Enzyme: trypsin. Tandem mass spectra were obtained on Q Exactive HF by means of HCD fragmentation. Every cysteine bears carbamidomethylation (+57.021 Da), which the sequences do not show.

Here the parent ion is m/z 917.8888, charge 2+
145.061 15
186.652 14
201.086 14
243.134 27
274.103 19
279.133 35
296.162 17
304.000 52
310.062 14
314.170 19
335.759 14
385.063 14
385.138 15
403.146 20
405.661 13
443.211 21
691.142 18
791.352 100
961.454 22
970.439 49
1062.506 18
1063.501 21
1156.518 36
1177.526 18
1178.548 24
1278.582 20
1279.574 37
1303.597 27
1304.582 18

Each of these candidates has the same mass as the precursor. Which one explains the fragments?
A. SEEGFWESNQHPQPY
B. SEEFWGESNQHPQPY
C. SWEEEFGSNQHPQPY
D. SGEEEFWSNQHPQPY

It is D, SGEEEFWSNQHPQPY. Matching the b and y ions to the spectrum gives 3 for A, 3 for B, 2 for C and 7 for D.

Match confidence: 99%
Ion assignments: b2 = 145.061, b3 = 274.103, y2 = 279.133, b4-18 = 385.138, b4 = 403.146, y8 = 970.439, y9 = 1156.518, y10 = 1303.597